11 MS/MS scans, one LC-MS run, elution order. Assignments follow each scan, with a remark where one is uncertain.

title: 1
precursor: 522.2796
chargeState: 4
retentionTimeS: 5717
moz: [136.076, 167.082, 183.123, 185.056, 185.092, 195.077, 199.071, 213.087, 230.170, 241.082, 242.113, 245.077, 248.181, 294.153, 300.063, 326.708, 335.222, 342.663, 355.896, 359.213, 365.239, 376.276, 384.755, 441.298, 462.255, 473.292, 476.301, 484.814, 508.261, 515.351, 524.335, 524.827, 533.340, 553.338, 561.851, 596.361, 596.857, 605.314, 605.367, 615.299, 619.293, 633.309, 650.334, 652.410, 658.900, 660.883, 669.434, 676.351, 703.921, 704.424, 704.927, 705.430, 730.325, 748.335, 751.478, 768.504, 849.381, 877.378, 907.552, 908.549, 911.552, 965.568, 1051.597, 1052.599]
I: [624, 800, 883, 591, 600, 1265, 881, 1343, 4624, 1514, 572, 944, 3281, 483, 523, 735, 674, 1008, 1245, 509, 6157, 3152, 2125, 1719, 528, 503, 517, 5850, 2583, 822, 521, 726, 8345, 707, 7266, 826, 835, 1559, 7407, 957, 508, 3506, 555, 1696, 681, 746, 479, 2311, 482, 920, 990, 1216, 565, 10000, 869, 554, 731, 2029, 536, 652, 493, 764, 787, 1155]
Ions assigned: 136.076 [imm Y], 167.082 [int(PS-18)], 185.092 [int(PS)], 230.170 [intact tag], 242.113 [int(SGP)], 245.077 [int(DE)], 326.708 [y3-17^2], 335.222 [y3^2], 355.896 [y7^3], 376.276 [y1], 384.755 [y4^2], 441.298 [y5^2], 476.301 [y6-17^2], 484.814 [y6^2], 515.351 [y2-17], 524.335 [y7-18^2], 524.827 [y7-17^2], 533.340 [y7^2], 553.338 [y8-17^2], 561.851 [y8^2], 596.361 [y9-18^2], 596.857 [y9-17^2], 605.314 [a3], 605.367 [y9^2], 615.299 [b3-18], 633.309 [b3], 652.410 [y3-17], 660.883 [y10-18^2], 669.434 [y3], 730.325 [b4-18], 748.335 [b4], 751.478 [y4-17], 768.504 [y4], 849.381 [a5], 877.378 [b5]
Peptide candidates:
1) (+229.16)-Q(-17.03)EYDESGPSIVHRK(+229.16) 70%

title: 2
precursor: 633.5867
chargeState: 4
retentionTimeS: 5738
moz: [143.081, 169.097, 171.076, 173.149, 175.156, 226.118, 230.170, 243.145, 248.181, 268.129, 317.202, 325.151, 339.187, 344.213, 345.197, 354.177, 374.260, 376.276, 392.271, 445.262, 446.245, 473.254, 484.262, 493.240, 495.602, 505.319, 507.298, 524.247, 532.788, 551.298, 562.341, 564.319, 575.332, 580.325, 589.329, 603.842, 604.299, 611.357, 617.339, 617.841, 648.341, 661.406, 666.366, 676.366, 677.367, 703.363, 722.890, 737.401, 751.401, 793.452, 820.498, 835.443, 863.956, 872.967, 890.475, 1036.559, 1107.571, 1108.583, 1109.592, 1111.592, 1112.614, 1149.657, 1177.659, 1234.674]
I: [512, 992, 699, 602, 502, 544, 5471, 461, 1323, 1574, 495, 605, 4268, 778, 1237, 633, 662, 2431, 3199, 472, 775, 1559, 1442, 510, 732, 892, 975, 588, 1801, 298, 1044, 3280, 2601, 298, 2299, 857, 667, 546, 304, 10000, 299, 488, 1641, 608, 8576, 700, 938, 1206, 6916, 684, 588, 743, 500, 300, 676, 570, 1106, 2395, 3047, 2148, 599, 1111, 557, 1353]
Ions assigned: -
Peptide candidates: no reliable match

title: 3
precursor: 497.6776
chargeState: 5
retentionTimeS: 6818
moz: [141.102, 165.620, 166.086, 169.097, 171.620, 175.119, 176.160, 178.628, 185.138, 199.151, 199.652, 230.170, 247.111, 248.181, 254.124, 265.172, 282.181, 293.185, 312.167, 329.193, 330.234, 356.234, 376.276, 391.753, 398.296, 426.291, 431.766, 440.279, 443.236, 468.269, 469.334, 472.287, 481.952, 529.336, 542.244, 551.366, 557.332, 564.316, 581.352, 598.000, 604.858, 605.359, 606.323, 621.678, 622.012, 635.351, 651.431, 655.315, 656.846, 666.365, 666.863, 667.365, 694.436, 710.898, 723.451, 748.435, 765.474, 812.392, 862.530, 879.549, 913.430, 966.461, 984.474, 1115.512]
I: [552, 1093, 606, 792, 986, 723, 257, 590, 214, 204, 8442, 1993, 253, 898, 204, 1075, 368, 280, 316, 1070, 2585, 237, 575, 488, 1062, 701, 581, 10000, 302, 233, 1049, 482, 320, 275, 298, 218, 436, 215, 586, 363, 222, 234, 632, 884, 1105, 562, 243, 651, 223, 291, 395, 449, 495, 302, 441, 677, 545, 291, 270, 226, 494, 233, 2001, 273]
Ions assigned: 175.119 [y1], 230.170 [intact tag], 282.181 [int(PAL)], 312.167 [y3-17], 329.193 [y3], 356.234 [y6^2], 391.753 [y7^2], 426.291 [b2-64], 431.766 [y8-17^2], 440.279 [y8^2], 443.236 [int(ATNR)], 468.269 [y4-17], 542.244 [int(PDTLD)], 551.366 [int(PALLR)], 557.332 [b3-64], 564.316 [y15^3], 581.352 [y5-17], 598.000 [y16^3], 604.858 [y11^2], 605.359 [y11^2 13C], 621.678 [y17^3], 622.012 [y17^3 13C], 694.436 [y6-17], 710.898 [y13^2], 765.474 [y7-17], 862.530 [y8-17], 879.549 [y8]
Peptide candidates:
1) (+229.16)-M(+15.99)IMATNRPDTLDPALLRPGR picked at isotope +1 55%
2) (+229.16)-MIM(+15.99)ATNRPDTLDPALLRPGR picked at isotope +1 30%
The doubt is over which residue is modified.

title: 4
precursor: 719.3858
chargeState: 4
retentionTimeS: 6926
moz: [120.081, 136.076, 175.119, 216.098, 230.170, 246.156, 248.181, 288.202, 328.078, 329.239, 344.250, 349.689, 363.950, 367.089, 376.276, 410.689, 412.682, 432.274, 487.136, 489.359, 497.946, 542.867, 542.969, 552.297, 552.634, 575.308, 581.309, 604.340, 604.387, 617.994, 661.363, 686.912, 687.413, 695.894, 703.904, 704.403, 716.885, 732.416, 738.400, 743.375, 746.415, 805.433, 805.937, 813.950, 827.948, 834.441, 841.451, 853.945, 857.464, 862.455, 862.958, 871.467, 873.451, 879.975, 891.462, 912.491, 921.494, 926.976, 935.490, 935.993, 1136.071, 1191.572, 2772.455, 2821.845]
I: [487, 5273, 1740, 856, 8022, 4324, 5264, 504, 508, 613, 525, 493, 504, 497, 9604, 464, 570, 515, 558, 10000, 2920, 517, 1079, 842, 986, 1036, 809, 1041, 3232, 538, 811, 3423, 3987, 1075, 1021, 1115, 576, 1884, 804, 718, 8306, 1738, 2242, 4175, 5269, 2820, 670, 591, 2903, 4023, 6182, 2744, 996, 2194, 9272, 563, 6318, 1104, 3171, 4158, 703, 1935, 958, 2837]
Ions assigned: 136.076 [imm Y], 216.098 [int(SQ)], 230.170 [intact tag], 376.276 [y1], 489.359 [y2], 497.946 [b13^3], 552.297 [b14^3], 552.634 [b14^3 13C], 581.309 [b15^3], 604.340 [b9^2], 604.387 [y3], 661.363 [b11^2], 746.415 [b13^2], 827.948 [b14^2], 834.441 [y5], 862.455 [b15-18^2], 862.958 [b15-18^2 13C], 871.467 [b15^2], 873.451 [y6-18], 891.462 [y6], 926.976 [b16-17^2], 935.490 [b16^2], 935.993 [b16^2 13C]
Peptide candidates:
1) (+229.16)-RGTSPRPPEGGLGYSQLGDDDLK(+229.16) picked at isotope +1 99%

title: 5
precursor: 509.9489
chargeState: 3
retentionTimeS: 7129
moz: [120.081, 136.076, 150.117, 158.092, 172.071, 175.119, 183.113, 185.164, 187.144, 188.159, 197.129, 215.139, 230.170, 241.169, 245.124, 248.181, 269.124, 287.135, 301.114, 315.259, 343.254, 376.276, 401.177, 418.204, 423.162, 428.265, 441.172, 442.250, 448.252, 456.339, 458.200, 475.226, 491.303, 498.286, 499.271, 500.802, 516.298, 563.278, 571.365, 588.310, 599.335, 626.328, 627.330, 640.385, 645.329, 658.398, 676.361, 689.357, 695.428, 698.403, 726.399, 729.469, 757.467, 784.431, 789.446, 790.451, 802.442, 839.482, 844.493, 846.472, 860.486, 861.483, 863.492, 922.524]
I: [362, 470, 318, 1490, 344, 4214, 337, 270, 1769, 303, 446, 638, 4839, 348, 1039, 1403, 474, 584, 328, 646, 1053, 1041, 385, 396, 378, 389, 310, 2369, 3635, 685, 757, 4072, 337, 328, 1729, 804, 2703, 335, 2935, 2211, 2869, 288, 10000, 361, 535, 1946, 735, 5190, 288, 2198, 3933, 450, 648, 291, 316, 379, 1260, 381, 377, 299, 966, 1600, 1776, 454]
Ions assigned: 158.092 [y1-17], 172.071 [int(GN)], 175.119 [y1], 187.144 [int(IT-28)], 197.129 [int(IT-18)], 215.139 [int(IT)], 230.170 [intact tag], 287.135 [y2-17], 301.114 [int(DGQ)], 401.177 [y3-17], 418.204 [y3], 442.250 [b2], 458.200 [y4-17], 475.226 [y4], 499.271 [b3], 588.310 [y5], 599.335 [a4], 627.330 [b4], 689.357 [y6], 698.403 [a5], 726.399 [b5], 784.431 [y7-18], 802.442 [y7], 839.482 [b6], 922.524 [b7-18]
Peptide candidates:
1) (+229.16)-PDGQVITIGNER 99%

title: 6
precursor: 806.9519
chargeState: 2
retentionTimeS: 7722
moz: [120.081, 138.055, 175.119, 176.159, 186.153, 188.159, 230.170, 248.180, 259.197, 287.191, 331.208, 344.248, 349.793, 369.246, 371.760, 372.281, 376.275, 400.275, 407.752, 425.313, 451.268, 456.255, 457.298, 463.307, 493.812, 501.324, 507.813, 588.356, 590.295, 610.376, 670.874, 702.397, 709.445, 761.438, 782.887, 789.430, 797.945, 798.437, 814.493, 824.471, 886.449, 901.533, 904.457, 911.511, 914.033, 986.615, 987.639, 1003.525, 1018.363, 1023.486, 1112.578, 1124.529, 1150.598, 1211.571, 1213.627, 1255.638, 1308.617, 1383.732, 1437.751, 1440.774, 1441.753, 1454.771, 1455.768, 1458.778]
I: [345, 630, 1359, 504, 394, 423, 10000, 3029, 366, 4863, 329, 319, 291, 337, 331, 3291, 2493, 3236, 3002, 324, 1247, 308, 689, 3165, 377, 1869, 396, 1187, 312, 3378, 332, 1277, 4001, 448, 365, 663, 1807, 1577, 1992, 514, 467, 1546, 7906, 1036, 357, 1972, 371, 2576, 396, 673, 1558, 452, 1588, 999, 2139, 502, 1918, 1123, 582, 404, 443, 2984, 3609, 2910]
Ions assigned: 120.081 [imm F], 230.170 [intact tag], 259.197 [a1], 287.191 [b1], 372.281 [a2], 376.275 [y1], 400.275 [b2], 456.255 [y6^2], 463.307 [y2], 501.324 [b3], 588.356 [b4], 610.376 [y3], 702.397 [b5], 709.445 [y4], 761.438 [a6], 789.430 [b6], 797.945 [precursor-18^2], 798.437 [precursor-17^2], 824.471 [y5], 886.449 [b7-18], 904.457 [b7], 911.511 [y6], 1003.525 [b8], 1112.578 [y8], 1150.598 [b9], 1213.627 [y9]
Peptide candidates:
1) (+229.16)-GITSNSDVFSK(+229.16) 99%

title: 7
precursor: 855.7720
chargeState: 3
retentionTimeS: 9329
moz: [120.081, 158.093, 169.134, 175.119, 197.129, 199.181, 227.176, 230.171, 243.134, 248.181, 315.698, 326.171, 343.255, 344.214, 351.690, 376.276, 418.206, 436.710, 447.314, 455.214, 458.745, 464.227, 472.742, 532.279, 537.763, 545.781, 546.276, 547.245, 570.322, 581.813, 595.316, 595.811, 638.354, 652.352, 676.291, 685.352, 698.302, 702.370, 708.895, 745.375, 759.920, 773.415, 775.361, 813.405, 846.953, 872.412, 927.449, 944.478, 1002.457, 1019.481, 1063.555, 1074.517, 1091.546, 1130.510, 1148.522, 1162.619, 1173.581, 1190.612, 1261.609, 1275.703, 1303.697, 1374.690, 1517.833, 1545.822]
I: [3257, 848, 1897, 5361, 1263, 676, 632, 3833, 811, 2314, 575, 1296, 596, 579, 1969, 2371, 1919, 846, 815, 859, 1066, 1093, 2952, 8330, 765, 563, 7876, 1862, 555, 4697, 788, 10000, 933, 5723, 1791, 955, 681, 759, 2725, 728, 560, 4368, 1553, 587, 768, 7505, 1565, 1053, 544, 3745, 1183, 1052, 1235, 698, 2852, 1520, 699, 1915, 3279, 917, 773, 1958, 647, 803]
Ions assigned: 120.081 [imm F], 158.093 [y1-17], 169.134 [int(PV-28)], 175.119 [y1], 197.129 [int(PV)], 199.181 [int(IL-28)], 227.176 [int(IL)], 230.171 [intact tag], 243.134 [int(LE)], 326.171 [int(PVE)], 344.214 [b1], 351.690 [b4^2], 418.206 [y3], 436.710 [y7^2], 455.214 [int(PVEE)], 464.227 [b6-17^2], 472.742 [b6^2], 537.763 [b7-17^2], 546.276 [b7^2], 547.245 [y4], 570.322 [b3-17], 595.811 [b8^2], 652.352 [b9^2], 676.291 [y5], 685.352 [b4-17], 698.302 [int(PVEEQD)], 702.370 [b4], 708.895 [b10^2], 773.415 [b11^2], 775.361 [y6], 813.405 [b5-17], 846.953 [b12^2], 872.412 [y7], 927.449 [b6-17], 944.478 [b6], 1002.457 [y8-17], 1019.481 [y8], 1063.555 [a7], 1074.517 [b7-17], 1091.546 [b7], 1130.510 [y9-18], 1148.522 [y9], 1162.619 [a8], 1173.581 [b8-17], 1190.612 [b8], 1261.609 [y10], 1275.703 [a9], 1303.697 [b9], 1374.690 [y11], 1517.833 [a11], 1545.822 [b11]
Peptide candidates:
1) (+229.16)-NSRDQNFVILEFPVEEQDR picked at isotope +1 99%

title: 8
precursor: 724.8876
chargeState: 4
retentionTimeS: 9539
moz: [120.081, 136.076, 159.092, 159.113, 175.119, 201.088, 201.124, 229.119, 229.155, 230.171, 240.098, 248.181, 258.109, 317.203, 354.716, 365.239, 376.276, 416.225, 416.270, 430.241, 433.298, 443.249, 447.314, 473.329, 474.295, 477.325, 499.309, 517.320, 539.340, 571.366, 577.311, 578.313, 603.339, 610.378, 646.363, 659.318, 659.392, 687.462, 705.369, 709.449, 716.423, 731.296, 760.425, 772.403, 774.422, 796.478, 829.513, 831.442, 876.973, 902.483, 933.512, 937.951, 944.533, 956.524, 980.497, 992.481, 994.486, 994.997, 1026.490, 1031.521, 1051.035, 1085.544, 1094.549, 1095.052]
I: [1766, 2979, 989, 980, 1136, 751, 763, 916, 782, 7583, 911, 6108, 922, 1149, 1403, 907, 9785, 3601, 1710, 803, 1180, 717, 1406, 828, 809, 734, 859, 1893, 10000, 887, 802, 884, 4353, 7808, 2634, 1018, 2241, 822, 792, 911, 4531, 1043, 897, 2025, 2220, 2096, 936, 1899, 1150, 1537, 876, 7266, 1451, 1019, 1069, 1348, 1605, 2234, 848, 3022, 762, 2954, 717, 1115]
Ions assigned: 136.076 [imm Y], 201.088 [int(AE)], 201.124 [int(VT)], 229.119 [int(N(+0.98)L)], 230.171 [intact tag], 240.098 [int(EQ-18)], 258.109 [int(EQ)], 317.203 [b1], 376.276 [y1], 416.270 [b2], 499.309 [b3-18], 517.320 [b3], 539.340 [y2], 610.378 [y3], 646.363 [b4], 709.449 [y4], 774.422 [b5], 796.478 [y5], 831.442 [b6], 876.973 [y13^2], 902.483 [b7], 933.512 [y14^2], 937.951 [b15^2], 994.486 [b16^2], 994.997 [b16^2 13C], 1031.521 [b8], 1051.035 [b17^2], 1085.544 [b18-18^2], 1094.549 [b18^2], 1095.052 [b18^2 13C]
Peptide candidates:
1) (+229.16)-SVTEQGAELSNEERN(+0.98)LLSVAYK(+229.16) 65%
2) (+229.16)-SVTEQGAELSN(+0.98)EERNLLSVAYK(+229.16) 30%
The doubt is over which residue is modified.

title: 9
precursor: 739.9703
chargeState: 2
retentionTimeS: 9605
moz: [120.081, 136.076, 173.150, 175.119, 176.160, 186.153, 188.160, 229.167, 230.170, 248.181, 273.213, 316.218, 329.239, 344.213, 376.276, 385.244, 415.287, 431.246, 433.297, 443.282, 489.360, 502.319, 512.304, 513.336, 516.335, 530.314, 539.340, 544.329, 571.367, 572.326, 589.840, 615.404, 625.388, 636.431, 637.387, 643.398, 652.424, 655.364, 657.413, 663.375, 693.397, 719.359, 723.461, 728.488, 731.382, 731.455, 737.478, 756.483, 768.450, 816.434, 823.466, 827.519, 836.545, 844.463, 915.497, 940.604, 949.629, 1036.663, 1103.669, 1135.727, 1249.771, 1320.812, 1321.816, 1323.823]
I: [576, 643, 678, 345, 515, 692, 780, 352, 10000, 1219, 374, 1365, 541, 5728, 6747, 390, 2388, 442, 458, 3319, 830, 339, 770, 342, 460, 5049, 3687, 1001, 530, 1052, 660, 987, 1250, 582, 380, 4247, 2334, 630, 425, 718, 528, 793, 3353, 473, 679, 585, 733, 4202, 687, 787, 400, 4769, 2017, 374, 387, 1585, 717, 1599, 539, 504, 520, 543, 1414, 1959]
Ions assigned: 136.076 [imm Y], 230.170 [intact tag], 316.218 [a1], 344.213 [b1], 376.276 [y1], 385.244 [int(SLLA)], 415.287 [a2], 443.282 [b2], 502.319 [a3], 512.304 [b3-18], 530.314 [b3], 539.340 [y2], 615.404 [a4], 625.388 [b4-18], 643.398 [b4], 652.424 [y3], 723.461 [y4], 728.488 [a5], 731.455 [precursor-17^2], 756.483 [b5], 827.519 [b6], 836.545 [y5], 940.604 [b7], 949.629 [y6], 1036.663 [y7], 1103.669 [b8], 1135.727 [y8]
Peptide candidates:
1) (+229.16)-NVSLLALYK(+229.16) 99%

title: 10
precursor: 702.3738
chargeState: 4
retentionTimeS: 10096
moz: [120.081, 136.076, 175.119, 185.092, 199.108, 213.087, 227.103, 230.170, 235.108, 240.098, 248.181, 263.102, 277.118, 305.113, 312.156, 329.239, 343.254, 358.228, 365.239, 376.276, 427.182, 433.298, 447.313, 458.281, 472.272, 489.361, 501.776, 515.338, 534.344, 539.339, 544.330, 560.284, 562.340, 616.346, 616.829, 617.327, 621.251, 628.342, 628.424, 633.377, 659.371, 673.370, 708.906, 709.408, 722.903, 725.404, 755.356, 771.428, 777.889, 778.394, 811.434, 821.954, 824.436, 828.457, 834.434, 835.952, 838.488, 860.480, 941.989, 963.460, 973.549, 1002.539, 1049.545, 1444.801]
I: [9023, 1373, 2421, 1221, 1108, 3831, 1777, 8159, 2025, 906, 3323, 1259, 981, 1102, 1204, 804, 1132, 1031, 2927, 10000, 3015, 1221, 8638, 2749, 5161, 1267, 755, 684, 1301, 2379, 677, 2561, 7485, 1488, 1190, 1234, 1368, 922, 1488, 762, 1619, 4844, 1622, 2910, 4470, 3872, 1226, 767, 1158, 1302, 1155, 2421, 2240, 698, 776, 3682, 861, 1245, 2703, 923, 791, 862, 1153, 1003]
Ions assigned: 120.081 [imm F], 185.092 [int(PD-28)], 199.108 [int(PE-28)], 213.087 [int(PD)], 227.103 [int(PE)], 230.170 [intact tag], 235.108 [int(FD-28)], 263.102 [int(FD)], 277.118 [int(EF)], 312.156 [int(PDV)], 343.254 [b1], 376.276 [y1], 427.182 [int(PDVD)], 447.313 [y2], 458.281 [b2], 544.330 [a3], 560.284 [b7^2], 562.340 [y3], 616.829 [b8^2], 617.327 [b8^2 13C], 673.370 [b9^2], 709.408 [y4], 722.903 [b10^2], 771.428 [b11^2], 824.436 [y5], 835.952 [b12^2], 941.989 [b14^2], 963.460 [b6], 1444.801 [b10]
Peptide candidates:
1) (+229.16)-LDNEFDRLIVPEPDVDFDAK(+229.16) picked at isotope +1 99%

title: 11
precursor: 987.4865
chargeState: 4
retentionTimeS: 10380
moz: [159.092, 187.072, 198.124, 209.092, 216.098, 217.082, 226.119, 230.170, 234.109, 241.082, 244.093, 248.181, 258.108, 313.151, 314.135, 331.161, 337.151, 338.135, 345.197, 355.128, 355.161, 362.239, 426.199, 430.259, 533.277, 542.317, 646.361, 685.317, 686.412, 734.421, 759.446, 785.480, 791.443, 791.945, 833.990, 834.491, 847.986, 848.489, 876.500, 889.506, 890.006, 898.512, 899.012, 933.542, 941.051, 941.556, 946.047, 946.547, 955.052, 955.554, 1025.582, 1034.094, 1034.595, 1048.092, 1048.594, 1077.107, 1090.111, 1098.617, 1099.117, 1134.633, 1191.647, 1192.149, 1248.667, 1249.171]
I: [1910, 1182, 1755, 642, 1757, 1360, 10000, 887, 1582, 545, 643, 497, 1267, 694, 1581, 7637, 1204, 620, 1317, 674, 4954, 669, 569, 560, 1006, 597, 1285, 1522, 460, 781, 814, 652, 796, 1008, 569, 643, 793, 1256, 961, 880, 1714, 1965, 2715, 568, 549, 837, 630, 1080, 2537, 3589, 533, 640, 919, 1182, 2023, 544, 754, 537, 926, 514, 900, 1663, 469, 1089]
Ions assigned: 159.092 [imm W], 216.098 [y2-18], 217.082 [y2-17], 230.170 [intact tag], 234.109 [y2], 244.093 [int(EGG)], 258.108 [int(AGE)], 313.151 [y3-18], 314.135 [y3-17], 331.161 [y3], 337.151 [int(PQE-18)], 345.197 [b1], 355.161 [int(PQE)], 426.199 [int(EAPQ)], 533.277 [b3], 646.361 [b4], 685.317 [y6], 759.446 [b5]
Peptide candidates:
1) (+229.16)-DSTLIM(+15.99)QLLRDNLTLWTADNAGEEGGEAPQEPQS picked at isotope +2 55%

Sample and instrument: Sample from Homo sapiens. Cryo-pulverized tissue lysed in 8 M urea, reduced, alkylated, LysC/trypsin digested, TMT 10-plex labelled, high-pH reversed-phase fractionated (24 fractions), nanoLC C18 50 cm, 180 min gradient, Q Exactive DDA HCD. Sample conditions: material: lung tissue; clinical group: never-smoker lung adenocarcinoma without EGFR or ALK alteration; extract: tryptic peptides, high-pH reversed-phase fraction, global proteome; fraction: 4. Digestion was done with trypsin. MS2 spectra: HCD, acquired on Q Exactive.